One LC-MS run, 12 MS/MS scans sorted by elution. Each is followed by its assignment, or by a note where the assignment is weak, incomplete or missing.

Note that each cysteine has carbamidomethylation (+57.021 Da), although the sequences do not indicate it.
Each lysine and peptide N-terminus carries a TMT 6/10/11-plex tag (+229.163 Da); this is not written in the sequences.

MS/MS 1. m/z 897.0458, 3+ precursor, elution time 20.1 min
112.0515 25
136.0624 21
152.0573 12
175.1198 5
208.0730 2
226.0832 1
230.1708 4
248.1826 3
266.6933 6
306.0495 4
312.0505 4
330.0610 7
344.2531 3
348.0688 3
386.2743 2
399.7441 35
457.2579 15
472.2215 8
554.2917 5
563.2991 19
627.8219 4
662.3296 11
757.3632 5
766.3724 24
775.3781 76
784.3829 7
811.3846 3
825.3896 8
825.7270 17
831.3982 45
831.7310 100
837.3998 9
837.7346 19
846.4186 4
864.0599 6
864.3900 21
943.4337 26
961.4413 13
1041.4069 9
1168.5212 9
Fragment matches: 775.3781 is y11-H3PO4++, 399.7441 is y4++, 943.4337 is b6-H3PO4, 864.3900 is prec-H3PO4+++ iso1, 563.2991 is y7++, 457.2579 is y5++, 662.3296 is y9-H3PO4++, 1041.4069 is b6, 472.2215 is b6-H3PO4++, 864.0599 is prec-H3PO4+++, 266.6933 is y2++, 554.2917 is y7-H2O++, 175.1198 is y1, 230.1708 is cleaved tag, 627.8219 is y8++, 386.2743 is b1
Match: RES[Phospho]EDDPES[Phospho]EPDDHEKR with an M+1 precursor (prob. 0.99)
Protein: Intron Large complex component GCFC2 (GCFC2, P16383); Protein's organism: Homo sapiens; Measured neutral mass: 2688.116 Da (M+1 peak); Order taken from the database: E2-D6, P7-S9, P11-D12, H14-E15

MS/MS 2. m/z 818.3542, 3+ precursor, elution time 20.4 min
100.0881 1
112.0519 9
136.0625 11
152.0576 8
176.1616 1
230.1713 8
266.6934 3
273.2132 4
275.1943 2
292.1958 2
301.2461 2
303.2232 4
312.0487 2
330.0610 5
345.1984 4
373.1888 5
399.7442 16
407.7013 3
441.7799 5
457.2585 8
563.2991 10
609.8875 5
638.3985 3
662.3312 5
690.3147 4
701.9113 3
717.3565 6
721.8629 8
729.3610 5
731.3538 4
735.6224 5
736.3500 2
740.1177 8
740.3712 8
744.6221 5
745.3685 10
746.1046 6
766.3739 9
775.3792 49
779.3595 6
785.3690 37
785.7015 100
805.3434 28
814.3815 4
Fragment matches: 785.7015 is prec-H3PO4+++ iso1, 775.3792 is y11-H3PO4++, 785.3690 is prec-H3PO4+++, 805.3434 is b5, 399.7442 is y4++, 563.2991 is y7++, 457.2585 is y5++, 230.1713 is cleaved tag, 662.3312 is y9-H3PO4++, 690.3147 is b4, 266.6934 is y2++
Match: ESEDDPES[Phospho]EPDDHEKR with an M+1 precursor (prob. 0.80)
Measured neutral mass: 2452.041 Da (M+1 peak)

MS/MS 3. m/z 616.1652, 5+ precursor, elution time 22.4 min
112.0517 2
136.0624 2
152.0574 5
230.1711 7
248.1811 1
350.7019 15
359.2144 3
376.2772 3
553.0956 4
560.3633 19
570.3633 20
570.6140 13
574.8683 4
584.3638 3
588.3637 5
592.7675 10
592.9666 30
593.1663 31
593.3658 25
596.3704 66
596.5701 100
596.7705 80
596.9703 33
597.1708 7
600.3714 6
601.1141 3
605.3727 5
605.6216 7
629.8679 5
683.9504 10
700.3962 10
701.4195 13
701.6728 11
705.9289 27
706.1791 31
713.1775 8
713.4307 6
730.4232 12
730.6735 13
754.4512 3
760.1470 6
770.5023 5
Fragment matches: 596.5701 is prec-H3PO4^5 iso1, 596.7705 is prec-H3PO4^5 iso2, 596.3704 is prec-H3PO4^5, 596.9703 is prec-H3PO4^5 iso3, 560.3633 is y3, 350.7019 is b4++, 683.9504 is y9++, 700.3962 is b4, 230.1711 is cleaved tag, 770.5023 is y5, 376.2772 is y1
Match: QRADSRES[Phospho]LKPAAKPLPSK with an M+1 precursor (prob. 0.40); QRADS[Phospho]RESLKPAAKPLPSK with an M+1 precursor (prob. 0.35)
The doubt is over which residue is modified.
Measured neutral mass: 3075.790 Da (M+1 peak)

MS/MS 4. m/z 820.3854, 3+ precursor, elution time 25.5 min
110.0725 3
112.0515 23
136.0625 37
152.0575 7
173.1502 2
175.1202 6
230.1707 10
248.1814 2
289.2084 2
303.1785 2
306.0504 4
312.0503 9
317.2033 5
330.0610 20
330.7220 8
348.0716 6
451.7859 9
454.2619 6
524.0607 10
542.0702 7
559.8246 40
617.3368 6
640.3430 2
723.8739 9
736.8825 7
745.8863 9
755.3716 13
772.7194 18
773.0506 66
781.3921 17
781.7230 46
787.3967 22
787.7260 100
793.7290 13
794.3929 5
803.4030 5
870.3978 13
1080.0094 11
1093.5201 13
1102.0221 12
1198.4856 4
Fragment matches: 787.7260 is prec-H3PO4+++ iso1, 559.8246 is y8++, 787.3967 is prec-H3PO4+++, 870.3978 is b5, 1093.5201 is b16-H3PO4++, 755.3716 is b4, 230.1707 is cleaved tag, 451.7859 is y6++, 745.8863 is y12-H3PO4++, 330.7220 is y4++, 175.1202 is y1, 454.2619 is b2, 617.3368 is y9++, 317.2033 is b1, 803.4030 is y13-H3PO4++, 110.0725 is H immonium, 640.3430 is b3, 289.2084 is a1, 303.1785 is y3
Match: SHWDDSTS[Phospho]DSELEKGAR with an M+1 precursor (prob. 0.45); SHWDDS[Phospho]TSDSELEKGAR with an M+1 precursor (prob. 0.35); SHWDDST[Phospho]SDSELEKGAR with an M+1 precursor (prob. 0.10)
The doubt is over which residue is modified.
Protein: Microtubule-associated protein 1A (MAP1A, P78559); Protein's organism: Homo sapiens; Measured neutral mass: 2458.134 Da (M+1 peak)

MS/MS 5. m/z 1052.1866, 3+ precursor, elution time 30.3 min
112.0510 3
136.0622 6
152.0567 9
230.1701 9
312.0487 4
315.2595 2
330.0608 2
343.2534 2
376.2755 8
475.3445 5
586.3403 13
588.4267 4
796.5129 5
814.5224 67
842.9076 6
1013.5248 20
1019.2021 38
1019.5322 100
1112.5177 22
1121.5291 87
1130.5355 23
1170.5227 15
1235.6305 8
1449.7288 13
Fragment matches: 1019.5322 is prec-H3PO4+++ iso1, 1121.5291 is b20-H3PO4++, 814.5224 is y5, 1019.2021 is prec-H3PO4+++, 1170.5227 is b20++, 586.3403 is b4, 230.1701 is cleaved tag, 376.2755 is y1, 1235.6305 is y21-H3PO4++, 842.9076 is b14-H3PO4++, 796.5129 is y5-H2O, 475.3445 is y2, 588.4267 is y3, 343.2534 is b1, 315.2595 is a1
Match: LGADES[Phospho]EEEGRRGSLSNAGDPEIVK with an M+1 precursor (prob. 0.60); LGADESEEEGRRGS[Phospho]LSNAGDPEIVK with an M+1 precursor (prob. 0.30)
The doubt is over which residue is modified.
Protein: Nardilysin (NRDC, O43847); Protein's organism: Homo sapiens; Measured neutral mass: 3153.538 Da (M+1 peak)

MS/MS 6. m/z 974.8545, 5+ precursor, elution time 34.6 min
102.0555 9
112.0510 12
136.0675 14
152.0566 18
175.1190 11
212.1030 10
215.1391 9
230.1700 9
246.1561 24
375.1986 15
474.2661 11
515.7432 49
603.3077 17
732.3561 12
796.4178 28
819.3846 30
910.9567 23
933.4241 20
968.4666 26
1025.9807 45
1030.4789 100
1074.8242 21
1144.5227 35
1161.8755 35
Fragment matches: 1030.4789 is y9, 515.7432 is y9++, 1025.9807 is b15++, 1144.5227 is y10, 819.3846 is y7, 796.4178 is b11++, 968.4666 is b14++, 246.1561 is y2, 910.9567 is b13++, 933.4241 is y8, 603.3077 is y5, 375.1986 is y3, 732.3561 is y6, 474.2661 is y4, 175.1190 is y1, 212.1030 is internal NP, 102.0555 is E immonium, 230.1700 is cleaved tag
Match: NQATSATSEKDNDDDQSDKGTYT[Phospho]IELENPNSEEVEAR with an M+2 precursor (prob. 0.30); NQATSATSEKDNDDDQSDKGT[Phospho]YTIELENPNSEEVEAR with an M+2 precursor (prob. 0.25); NQATSATSEKDNDDDQS[Phospho]DKGTYTIELENPNSEEVEAR with an M+2 precursor (prob. 0.10); NQATSATSEKDNDDDQS[Phospho]DKGTYTIELEN[Deamidated]PNSEEVEAR with an M+1 precursor (prob. 0.10)
Measured neutral mass: 4869.236 Da (M+2 peak)

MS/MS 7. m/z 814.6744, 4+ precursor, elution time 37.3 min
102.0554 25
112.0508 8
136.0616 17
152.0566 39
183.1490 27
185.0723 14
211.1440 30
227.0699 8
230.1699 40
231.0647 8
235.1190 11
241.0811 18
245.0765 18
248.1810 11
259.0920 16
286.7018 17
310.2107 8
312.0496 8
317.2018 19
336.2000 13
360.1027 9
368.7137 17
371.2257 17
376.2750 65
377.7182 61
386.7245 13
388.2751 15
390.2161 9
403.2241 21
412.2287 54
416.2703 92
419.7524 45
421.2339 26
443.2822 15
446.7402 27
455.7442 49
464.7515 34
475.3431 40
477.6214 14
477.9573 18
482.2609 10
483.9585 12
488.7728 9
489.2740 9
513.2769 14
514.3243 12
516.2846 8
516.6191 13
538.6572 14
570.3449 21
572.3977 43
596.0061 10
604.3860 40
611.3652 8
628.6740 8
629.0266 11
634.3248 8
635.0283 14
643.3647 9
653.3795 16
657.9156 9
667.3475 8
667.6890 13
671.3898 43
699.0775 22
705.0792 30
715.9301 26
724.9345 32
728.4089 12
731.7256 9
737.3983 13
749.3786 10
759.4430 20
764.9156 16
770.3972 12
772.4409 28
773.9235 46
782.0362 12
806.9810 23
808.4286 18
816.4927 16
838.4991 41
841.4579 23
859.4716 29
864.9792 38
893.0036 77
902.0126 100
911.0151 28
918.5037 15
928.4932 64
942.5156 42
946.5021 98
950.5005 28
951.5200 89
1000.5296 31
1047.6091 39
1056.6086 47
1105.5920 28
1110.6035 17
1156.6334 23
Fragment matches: 946.5021 is b8, 416.2703 is b2, 376.2750 is y1, 928.4932 is b8-H2O, 773.9235 is y9++, 419.7524 is y5++, 671.3898 is b5, 838.4991 is y5, 604.3860 is y3, 230.1699 is cleaved tag, 475.3431 is y2, 864.9792 is y11-H3PO4++, 724.9345 is y9-H3PO4++, 1000.5296 is y14-H3PO4++, 859.4716 is b7, 1105.5920 is y16-H3PO4++, 772.4409 is b6, 102.0554 is E immonium, 1156.6334 is b10, 841.4579 is b7-H2O, 570.3449 is b4, 317.2018 is b1, 808.4286 is y10-H3PO4++, 371.2257 is y4++, 653.3795 is b5-H2O, 764.9156 is y9-H2O++, 918.5037 is a8, 388.2751 is a2, 516.6191 is y9+++ iso1, 482.2609 is internal PLVGD, 310.2107 is internal PLV, 516.2846 is y9+++
Match: SVPGTTSSPLVGDIS[Phospho]PKSS[Phospho]PHEVK with an M+2 precursor (prob. 0.75); SVPGTTSSPLVGDIS[Phospho]PKS[Phospho]SPHEVK with an M+2 precursor (prob. 0.20)
The doubt is over which residue is modified.
Protein: Sex comb on midleg-like protein 2 (SCML2, Q9UQR0); Protein's organism: Homo sapiens; Measured neutral mass: 3254.668 Da (M+2 peak)

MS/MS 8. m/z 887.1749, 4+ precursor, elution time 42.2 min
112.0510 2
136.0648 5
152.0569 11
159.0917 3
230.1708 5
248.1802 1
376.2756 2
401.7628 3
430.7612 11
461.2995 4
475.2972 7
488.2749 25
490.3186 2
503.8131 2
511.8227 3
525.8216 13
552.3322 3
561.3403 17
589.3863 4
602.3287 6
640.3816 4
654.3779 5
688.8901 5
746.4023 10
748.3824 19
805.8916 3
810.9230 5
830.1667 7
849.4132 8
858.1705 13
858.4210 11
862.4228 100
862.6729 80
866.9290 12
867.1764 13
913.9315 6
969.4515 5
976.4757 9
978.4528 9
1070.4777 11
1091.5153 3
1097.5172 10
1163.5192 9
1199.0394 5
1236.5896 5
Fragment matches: 862.4228 is prec-H3PO4++++, 862.6729 is prec-H3PO4++++ iso1, 488.2749 is y6++, 748.3824 is y10++, 561.3403 is b6++, 525.8216 is b5++, 1070.4777 is y16-H3PO4++, 430.7612 is y5++, 746.4023 is b9-H3PO4++, 976.4757 is b13-H3PO4++, 978.4528 is y14++, 1163.5192 is y17-H3PO4++, 849.4132 is y12++, 475.2972 is b4++, 602.3287 is y8++, 913.9315 is y13++, 230.1708 is cleaved tag, 969.4515 is y14-H2O++, 810.9230 is b10-H3PO4++, 688.8901 is b8-H3PO4++, 1236.5896 is b17-H3PO4++, 1199.0394 is y18-H3PO4++, 654.3779 is b7++, 589.3863 is y3, 401.7628 is b3++, 805.8916 is y11++, 159.0917 is W immonium, 552.3322 is b6-H2O++, 490.3186 is y2, 376.2756 is y1
Match: KNTFTAWS[Phospho]DEESDYEIDDRDVNK with an M+1 precursor (prob. 0.99)
Protein: La-related protein 1 (LARP1, Q6PKG0); Protein's organism: Homo sapiens; Measured neutral mass: 3544.670 Da (M+1 peak); Order taken from the database: K1-T3, S8-D9, Y14-E15, I16-D17, R19-D20

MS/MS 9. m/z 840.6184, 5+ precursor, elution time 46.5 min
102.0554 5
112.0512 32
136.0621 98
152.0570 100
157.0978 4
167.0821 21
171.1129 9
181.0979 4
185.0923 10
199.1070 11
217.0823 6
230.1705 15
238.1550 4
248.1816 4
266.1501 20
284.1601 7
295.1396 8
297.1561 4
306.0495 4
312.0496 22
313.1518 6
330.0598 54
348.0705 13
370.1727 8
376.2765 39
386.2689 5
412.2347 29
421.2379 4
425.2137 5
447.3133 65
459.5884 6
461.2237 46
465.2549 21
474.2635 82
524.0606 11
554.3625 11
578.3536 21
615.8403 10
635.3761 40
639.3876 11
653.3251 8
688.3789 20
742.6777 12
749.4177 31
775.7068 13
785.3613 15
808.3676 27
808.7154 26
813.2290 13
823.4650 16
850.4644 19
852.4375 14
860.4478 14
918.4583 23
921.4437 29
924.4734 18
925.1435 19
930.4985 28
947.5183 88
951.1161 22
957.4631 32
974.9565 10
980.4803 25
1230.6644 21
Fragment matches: 947.5183 is y7, 474.2635 is y7++, 447.3133 is y2, 461.2237 is b6++, 635.3761 is y4, 376.2765 is y1, 749.4177 is y5, 921.4437 is b6, 412.2347 is b6-H3PO4++, 930.4985 is y7-NH3, 980.4803 is b14-H3PO4++, 167.0821 is internal PS-H2O, 465.2549 is y7-H2O++, 1230.6644 is y10, 578.3536 is y3, 688.3789 is b8++, 266.1501 is internal VPS-H2O, 850.4644 is y6, 823.4650 is b6-H3PO4, 230.1705 is cleaved tag, 785.3613 is b17+++, 742.6777 is b16+++, 554.3625 is b3-H3PO4, 639.3876 is b8-H3PO4++, 199.1070 is internal PT, 185.0923 is internal PS, 615.8403 is y10++, 171.1129 is internal PT-CO, 370.1727 is internal PTNG, 295.1396 is internal PTN-H2O, 284.1601 is internal VPS, 217.0823 is internal SE, 313.1518 is internal PTN, 386.2689 is b1, 102.0554 is E immonium, 297.1561 is internal PAQ, 157.0978 is internal PS-CO, 181.0979 is internal PT-H2O
Match: RVS[Phospho]GPDPKPGSNCS[Phospho]PAQSVLSEVPSVPTNGMAK with an M+1 precursor (prob. 0.65); RVS[Phospho]GPDPKPGS[Phospho]NCSPAQSVLSEVPSVPTNGMAK with an M+1 precursor (prob. 0.15)
The doubt is over which residue is modified.
Measured neutral mass: 4198.056 Da (M+1 peak)

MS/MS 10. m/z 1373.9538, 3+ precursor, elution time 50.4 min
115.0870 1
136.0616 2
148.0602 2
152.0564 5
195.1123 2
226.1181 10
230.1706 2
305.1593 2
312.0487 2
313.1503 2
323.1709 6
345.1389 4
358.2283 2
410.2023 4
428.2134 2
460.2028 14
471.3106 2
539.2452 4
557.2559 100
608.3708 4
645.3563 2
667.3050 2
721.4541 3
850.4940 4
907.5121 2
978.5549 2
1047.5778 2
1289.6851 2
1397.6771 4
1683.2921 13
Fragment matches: 557.2559 is y5, 460.2028 is y4, 226.1181 is internal QP, 323.1709 is internal QPP, 850.4940 is b5, 608.3708 is b3, 539.2452 is y5-H2O, 410.2023 is internal PPQS, 345.1389 is y3-H2O, 721.4541 is b4, 358.2283 is b1, 313.1503 is internal PQS, 667.3050 is y6-H2O, 471.3106 is b2, 978.5549 is b7, 1047.5778 is b8-H3PO4, 148.0602 is y1, 230.1706 is cleaved tag, 195.1123 is internal PP, 645.3563 is b10-H3PO4++, 907.5121 is b6
Match: QLHLEGAS[Phospho]LELSDDDTESKTS[Phospho]DVNETQPPQSE with an M+2 precursor (prob. 0.25); QLHLEGAS[Phospho]LELSDDDTES[Phospho]KTSDVNETQPPQSE with an M+2 precursor (prob. 0.20); QLHLEGAS[Phospho]LELS[Phospho]DDDTESKTSDVNETQPPQSE with an M+2 precursor (prob. 0.20); QLHLEGAS[Phospho]LELSDDDT[Phospho]ESKTSDVNETQPPQSE with an M+2 precursor (prob. 0.10)
The doubt is over which residue is modified.
Measured neutral mass: 4118.840 Da (M+2 peak)

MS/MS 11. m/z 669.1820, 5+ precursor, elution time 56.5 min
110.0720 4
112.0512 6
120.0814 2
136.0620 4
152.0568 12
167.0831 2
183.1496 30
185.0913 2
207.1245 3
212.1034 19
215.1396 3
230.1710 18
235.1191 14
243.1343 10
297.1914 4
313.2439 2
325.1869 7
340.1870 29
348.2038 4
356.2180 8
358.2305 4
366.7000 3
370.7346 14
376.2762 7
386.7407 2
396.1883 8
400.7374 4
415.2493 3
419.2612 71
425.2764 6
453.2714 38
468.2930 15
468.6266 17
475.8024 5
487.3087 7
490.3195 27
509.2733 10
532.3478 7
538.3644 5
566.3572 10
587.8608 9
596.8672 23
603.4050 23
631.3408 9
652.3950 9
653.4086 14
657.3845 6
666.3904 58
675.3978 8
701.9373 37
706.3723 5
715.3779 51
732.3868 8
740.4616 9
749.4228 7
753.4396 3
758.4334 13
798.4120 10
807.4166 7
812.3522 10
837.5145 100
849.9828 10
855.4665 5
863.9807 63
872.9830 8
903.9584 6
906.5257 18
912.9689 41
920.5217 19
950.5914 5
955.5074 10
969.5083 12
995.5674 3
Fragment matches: 837.5145 is y5, 419.2612 is y5++, 863.9807 is b12-H3PO4++, 666.3904 is b8-H3PO4++, 715.3779 is b8++, 912.9689 is b12++, 453.2714 is internal IPIE, 701.9373 is y10++, 340.1870 is internal PIE, 490.3195 is y2, 596.8672 is y8++, 603.4050 is y3, 212.1034 is internal PN, 920.5217 is b13-H3PO4++, 230.1710 is cleaved tag, 468.6266 is y10+++ iso1, 468.2930 is y10+++, 653.4086 is y9++, 235.1191 is internal PH, 370.7346 is y4++, 758.4334 is b10-H3PO4++, 969.5083 is b13++, 566.3572 is internal PIELI, 812.3522 is b5-H2O, 798.4120 is b10-H2O++, 509.2733 is internal PSPNI, 243.1343 is internal IE, 587.8608 is y8-H2O++, 740.4616 is y4, 631.3408 is b4-H3PO4, 356.2180 is internal IEL, 396.1883 is internal PSPN, 732.3868 is b5-H3PO4, 487.3087 is internal EK, 376.2762 is y1, 532.3478 is y7++, 325.1869 is internal PNI, 807.4166 is b10++, 903.9584 is b12-H2O++, 706.3723 is b8-H2O++, 950.5914 is y6, 475.8024 is y6++, 358.2305 is b1, 110.0720 is H immonium, 348.2038 is internal IPH, 207.1245 is internal PH-CO, 215.1396 is internal TI, 415.2493 is b2, 167.0831 is internal PS-H2O, 120.0814 is F immonium, 185.0913 is internal PS
Match: QGS[Phospho]FTIEKPSPNIPIELIPHINK with an M+2 precursor (prob. 0.95)
Protein: Centrosomal protein of 170 kDa (CEP170, Q5SW79); Protein's organism: Homo sapiens; Measured neutral mass: 3340.874 Da (M+2 peak); Order taken from the database: S3-K8, P9-S10, P11-N12

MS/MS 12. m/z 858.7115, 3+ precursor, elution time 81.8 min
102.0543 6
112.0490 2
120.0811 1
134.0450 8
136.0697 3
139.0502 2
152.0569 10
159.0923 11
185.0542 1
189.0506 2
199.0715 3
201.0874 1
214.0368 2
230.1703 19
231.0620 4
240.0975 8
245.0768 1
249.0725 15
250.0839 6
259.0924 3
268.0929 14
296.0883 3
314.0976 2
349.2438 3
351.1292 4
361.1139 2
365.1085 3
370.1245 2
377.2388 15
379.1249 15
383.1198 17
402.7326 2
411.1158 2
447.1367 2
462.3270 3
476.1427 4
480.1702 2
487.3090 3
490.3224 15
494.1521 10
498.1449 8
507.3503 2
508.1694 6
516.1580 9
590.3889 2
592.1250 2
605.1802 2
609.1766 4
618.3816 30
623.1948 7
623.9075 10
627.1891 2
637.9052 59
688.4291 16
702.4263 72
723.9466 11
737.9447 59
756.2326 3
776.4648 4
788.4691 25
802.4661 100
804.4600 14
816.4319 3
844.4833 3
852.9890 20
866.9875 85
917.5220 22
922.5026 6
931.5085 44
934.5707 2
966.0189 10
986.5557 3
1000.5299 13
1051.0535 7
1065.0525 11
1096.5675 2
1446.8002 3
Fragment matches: 802.4661 is b9++, 866.9875 is b10++, 702.4263 is b7++, 737.9447 is b8++, 637.9052 is b6++, 931.5085 is b11++, 618.3816 is b3, 230.1703 is cleaved tag, 249.0725 is y2, 377.2388 is b1, 490.3224 is b2, 804.4600 is b4, 159.0923 is W immonium, 966.0189 is b12-H3PO4++, 134.0450 is y1, 102.0543 is E immonium, 922.5026 is b11-H2O++, 231.0620 is y2-H2O, 776.4648 is a4, 349.2438 is a1, 462.3270 is a2, 487.3090 is internal KE, 259.0924 is internal EE, 590.3889 is a3, 447.1367 is y4-H3PO4, 245.0768 is internal ED, 201.0874 is internal EA, 120.0811 is F immonium
Match: FIQWLKEAEEES[Phospho]S[Phospho]EDD with an M+1 precursor (prob. 0.99)
Protein: Translation initiation factor eIF2B subunit epsilon (EIF2B5, Q13144); Protein's organism: Homo sapiens; Measured neutral mass: 2573.113 Da (M+1 peak); Order taken from the database: L5-K6, S12-E14

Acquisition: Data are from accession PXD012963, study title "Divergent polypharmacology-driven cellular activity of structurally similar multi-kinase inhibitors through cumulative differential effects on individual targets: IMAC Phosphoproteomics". The biological material was derived from Homo sapiens. Sample conditions: strain: NCI-H1155; material: cells; health: lung cancer cell line; dose: 1 µM; time: 3 h; extract: IMAC phosphopeptide enrichment; tmt channels: DMSO vehicle, foretinib, cabozantinib (duplicates each). Protein digestion was performed with trypsin. The instrument in this experiment was Q Exactive.